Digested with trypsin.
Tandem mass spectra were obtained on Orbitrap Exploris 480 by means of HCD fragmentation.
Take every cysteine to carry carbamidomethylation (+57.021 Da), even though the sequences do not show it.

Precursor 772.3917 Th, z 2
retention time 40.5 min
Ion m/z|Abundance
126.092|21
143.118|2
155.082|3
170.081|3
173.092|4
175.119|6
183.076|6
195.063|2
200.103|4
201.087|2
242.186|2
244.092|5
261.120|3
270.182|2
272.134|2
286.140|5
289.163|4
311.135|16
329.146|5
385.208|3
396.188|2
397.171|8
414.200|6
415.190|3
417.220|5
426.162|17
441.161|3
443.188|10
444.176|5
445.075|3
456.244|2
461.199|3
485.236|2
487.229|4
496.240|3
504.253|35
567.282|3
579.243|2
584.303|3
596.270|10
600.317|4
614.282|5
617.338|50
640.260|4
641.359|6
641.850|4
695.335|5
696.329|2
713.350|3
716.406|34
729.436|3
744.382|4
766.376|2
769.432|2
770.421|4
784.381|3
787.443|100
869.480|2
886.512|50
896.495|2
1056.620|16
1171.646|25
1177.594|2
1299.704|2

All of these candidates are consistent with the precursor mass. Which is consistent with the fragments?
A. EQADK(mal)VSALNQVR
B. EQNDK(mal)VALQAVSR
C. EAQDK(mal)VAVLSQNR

Option C, EAQDK(mal)VAVLSQNR. Matched b and y ions per candidate: 5 for A, 1 for B and 11 for C.

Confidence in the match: high, 99%
What each peak is: {"787.443": "y7", "886.512": "y8", "617.338": "y5", "504.253": "y4", "716.406": "y6", "426.162": "b4-H2O", "311.135": "b3-H2O", "175.119": "y1", "183.076": "b2-H2O", "417.220": "y3", "329.146": "b3", "244.092": "internal-QD", "444.176": "b4", "173.092": "a2", "200.103": "internal-AQ", "487.229": "y4-NH3", "289.163": "y2", "770.421": "y7-NH3", "600.317": "y5-NH3", "640.260": "b5-H2O", "385.208": "internal-K(mal)VA", "201.087": "b2", "769.432": "y7-H2O", "270.182": "internal-VAV", "869.480": "y8-NH3", "272.134": "y2-NH3"}